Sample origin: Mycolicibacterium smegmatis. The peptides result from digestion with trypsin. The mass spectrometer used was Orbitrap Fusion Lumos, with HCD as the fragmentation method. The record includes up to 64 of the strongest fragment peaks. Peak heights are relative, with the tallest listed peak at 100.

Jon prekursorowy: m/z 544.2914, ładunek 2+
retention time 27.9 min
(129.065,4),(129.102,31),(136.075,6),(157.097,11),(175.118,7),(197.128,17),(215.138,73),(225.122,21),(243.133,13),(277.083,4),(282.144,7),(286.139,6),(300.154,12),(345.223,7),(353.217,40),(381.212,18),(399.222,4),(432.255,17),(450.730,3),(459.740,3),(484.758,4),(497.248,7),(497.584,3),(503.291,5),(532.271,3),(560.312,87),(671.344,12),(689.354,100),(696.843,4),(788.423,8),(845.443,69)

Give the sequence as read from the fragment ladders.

Since the precursor at m/z 544.2914 has charge 2+, its neutral mass is 1086.568 Da.

Here is the y series, read from the C-terminus and starting from water plus a proton (19.018):
y1 175.118: +156.100 = R
y3 345.223: +170.105 = a gap consistent with A + V, or G + L/I
y4 432.255: +87.032 = S
y5 503.291: +71.036 = A
y6 560.312: +57.021 = G
y7 689.354: +129.042 = E
y8 788.423: +99.069 = V
y9 845.443: +57.020 = G
From the final y ion to the whole peptide (MH+): 242.13 = a gap consistent with E + L/I, or K + N

The b ladder begins at 1.007 (a proton) and is read from the N-terminus:
b2 243.133: +242.126 = a gap consistent with E + L/I, or K + N
b3 300.154: +57.021 = G
b4 399.222: +99.068 = V

The steps fix {242.126}GVEGAS{170.105}R, where a mass stands for residues that they leave open.

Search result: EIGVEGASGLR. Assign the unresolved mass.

242.126 Da is EI, whose residues add up to 242.127.
170.105 Da is GL, whose residues add up to 170.106.
Whole peptide: calculated 1086.567 Da, measured 1086.568.

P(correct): 99%
Annotated peaks: y7 = 689.354; y6 = 560.312; a2 = 215.138; y9 = 845.443; internal GV-CO = 129.102; b2-H2O = 225.122; b4-H2O = 381.212; y4 = 432.255; b2 = 243.133; y7-H2O = 671.344; b3 = 300.154; internal GV = 157.097; y8 = 788.423; y1 = 175.118; b3-H2O = 282.144; y3 = 345.223; internal GVE = 286.139; y5 = 503.291; b4 = 399.222; internal GA = 129.065